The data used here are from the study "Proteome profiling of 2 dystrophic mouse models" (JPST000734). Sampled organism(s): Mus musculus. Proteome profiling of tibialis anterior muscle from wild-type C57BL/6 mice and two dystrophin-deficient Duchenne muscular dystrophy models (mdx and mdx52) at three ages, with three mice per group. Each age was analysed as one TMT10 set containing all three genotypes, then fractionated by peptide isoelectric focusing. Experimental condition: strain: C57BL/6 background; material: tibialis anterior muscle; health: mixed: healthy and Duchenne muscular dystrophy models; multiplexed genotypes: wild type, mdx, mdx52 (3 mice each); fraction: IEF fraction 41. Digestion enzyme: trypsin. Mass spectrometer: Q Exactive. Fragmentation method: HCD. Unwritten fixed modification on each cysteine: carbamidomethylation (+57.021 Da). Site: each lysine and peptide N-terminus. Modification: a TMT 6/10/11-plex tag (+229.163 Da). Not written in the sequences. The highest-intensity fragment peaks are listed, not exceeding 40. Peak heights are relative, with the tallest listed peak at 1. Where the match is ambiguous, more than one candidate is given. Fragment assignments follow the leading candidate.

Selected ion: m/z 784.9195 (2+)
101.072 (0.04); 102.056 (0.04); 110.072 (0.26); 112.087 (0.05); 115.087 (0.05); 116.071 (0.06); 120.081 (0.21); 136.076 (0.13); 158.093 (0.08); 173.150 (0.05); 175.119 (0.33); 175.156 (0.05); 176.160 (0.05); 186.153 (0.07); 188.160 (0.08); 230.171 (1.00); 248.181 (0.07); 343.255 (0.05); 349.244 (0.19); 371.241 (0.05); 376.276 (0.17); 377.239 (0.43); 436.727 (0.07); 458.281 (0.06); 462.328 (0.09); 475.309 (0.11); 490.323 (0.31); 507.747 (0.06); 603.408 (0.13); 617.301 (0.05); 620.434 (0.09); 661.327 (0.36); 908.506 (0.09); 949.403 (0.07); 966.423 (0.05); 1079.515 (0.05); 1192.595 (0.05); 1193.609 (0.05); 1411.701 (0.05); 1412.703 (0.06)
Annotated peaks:
101.07  Imm-Q
102.06  Imm-E
112.09  Imm-R-NH3
120.08  Imm-F
158.09  y1-NH3+
175.12  y1+
230.17  whole tag
349.24  a1+
377.24  b1+
462.33  a2+
490.32  b2+
603.41  b3+
661.33  y6+
908.51  b5+
949.40  y8-NH3+
966.42  y8+
1079.52  y9+
1192.60  y10+
1193.61  y10+ 13C
Possible identities:
* FLIW[+3.9949]DTAGQER, 90%
PTMs: oxidation to kynurenine on W4; Elemental formula: C68[13C]4H110N17[15N]O21; Mass error: +3.0 ppm; Bond coverage: 5 of 10; Precursor neutral mass: 1567.824 Da; Order taken from the database: W4-D5, T6-E10